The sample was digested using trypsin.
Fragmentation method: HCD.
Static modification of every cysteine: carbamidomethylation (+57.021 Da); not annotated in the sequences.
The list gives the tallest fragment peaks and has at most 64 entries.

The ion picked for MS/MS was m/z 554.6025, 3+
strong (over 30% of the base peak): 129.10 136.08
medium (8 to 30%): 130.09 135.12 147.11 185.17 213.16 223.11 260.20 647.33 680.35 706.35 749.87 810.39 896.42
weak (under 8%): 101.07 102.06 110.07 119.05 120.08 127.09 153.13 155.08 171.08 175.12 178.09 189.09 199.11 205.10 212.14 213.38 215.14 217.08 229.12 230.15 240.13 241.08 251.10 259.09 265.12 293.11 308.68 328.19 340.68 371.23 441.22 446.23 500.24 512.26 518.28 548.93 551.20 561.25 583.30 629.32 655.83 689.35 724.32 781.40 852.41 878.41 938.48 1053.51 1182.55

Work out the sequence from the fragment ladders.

The 3+ precursor ion, m/z 554.6025, has neutral mass 1660.786 Da.

Stepping through the y ions from the C-terminus, beginning from water plus a proton (19.018):
y1 147.11: +128.09 = K
y2 260.20: +113.09 = L/I
y4 518.28: +258.08 = a mass that would fit E + E
y5 647.33: +129.05 = E
y6 810.39: +163.06 = Y
y7 938.48: +128.09 = K
y8 1053.51: +115.03 = D
y9 1182.55: +129.04 = E
Gap between the last y ion and the whole peptide (MH+): 479.24 = residues not identified by this step

b series from the N-terminal end, starting value H+ (1.007):
b2 251.10: +250.09 = a gap consistent with S + Y
b(n) 724.32: +473.22 = residues not identified by this step
b(n) 852.41: +128.09 = K

b 251.10 plus y 1182.55 differs from the neutral mass plus two protons by 229.15 = a gap consistent with K + T

Combined: (250.09 Da)(229.15 Da)EDKYE(258.08 Da)LK. These steps give only the mass of each gap. Any L could be I.

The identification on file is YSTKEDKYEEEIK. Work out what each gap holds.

YS accounts for the 250.09 gap (calc. 250.095).
TK accounts for the 229.15 gap (calc. 229.143).
EE accounts for the 258.08 gap (calc. 258.085).
The whole peptide comes to 1660.783 Da, against 1660.786 measured.

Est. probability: 0.99
Peaks accounted for: y1 147.11; y2 260.20; y4 518.28; y5 647.33; y6 810.39; y7 938.48; y8 1053.51; y9 1182.55; y10 2+ 655.83; y11 2+ 706.35; y12 2+ 749.87; b2 251.10; b6 724.32; b7 852.41; y1-H2O 129.10; y1-NH3 130.09; y3-H2O 371.23; y5-H2O 629.32; a2 223.11; prec-NH3 3+ 548.93; internal-ST-H2O 171.08; internal-ST 189.09; internal-TK-H2O 212.14; internal-TK 230.15; internal-EE-H2O 241.08; internal-EE 259.09; internal-YE-CO 265.12; internal-YE 293.11; internal-STKE 446.23; internal-YEEE 551.20; Imm-E 102.06; Imm-Y 136.08